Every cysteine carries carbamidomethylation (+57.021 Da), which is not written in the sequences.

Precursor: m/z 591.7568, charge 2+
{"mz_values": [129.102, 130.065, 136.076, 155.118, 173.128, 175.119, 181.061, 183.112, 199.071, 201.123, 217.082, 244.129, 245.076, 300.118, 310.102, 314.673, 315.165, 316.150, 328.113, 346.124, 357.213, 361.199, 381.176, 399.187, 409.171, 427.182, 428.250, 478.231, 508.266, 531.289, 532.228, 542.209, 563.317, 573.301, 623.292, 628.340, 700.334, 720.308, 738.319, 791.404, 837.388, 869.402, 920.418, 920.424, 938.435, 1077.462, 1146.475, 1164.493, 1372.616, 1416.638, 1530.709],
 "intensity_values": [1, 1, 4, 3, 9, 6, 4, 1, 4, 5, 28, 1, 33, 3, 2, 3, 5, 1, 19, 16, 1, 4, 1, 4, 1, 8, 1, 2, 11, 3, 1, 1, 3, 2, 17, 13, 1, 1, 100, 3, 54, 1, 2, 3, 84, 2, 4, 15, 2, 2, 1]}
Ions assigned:
175.119,y1 +R
361.199,y2 +W
508.266,y3 +F
623.292,y4 +D
738.319,y5 +D
837.388,y6 +V
938.435,y7 +T
245.076,b2 +DE
346.124,b3 +T
720.308,y5-H2O
920.424,y7-H2O
328.113,b3-H2O
427.182,b4-H2O
542.209,b5-H2O
217.082,a2
173.128,internal TV-CO
183.112,internal TV-H2O
201.123,internal TV
316.150,internal TVD
Top hit: DETVDDFWR
Confidence: secure, 99%
Not ruled out: none
Molecular formula: C52H71N13O19
Share of listed intensity explained: 80%
Bonds covered: 7 of 8

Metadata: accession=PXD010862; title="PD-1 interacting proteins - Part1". The biological material was derived from Mus musculus. Conditions of this sample: material: CD4+ effector T cells; extract: Strep-Tactin affinity purification of PD-1 complexes. The enzyme used for digestion was trypsin. Spectra were acquired on Orbitrap Fusion Lumos. The software merged each recognised isotope cluster into one peak at charge 1.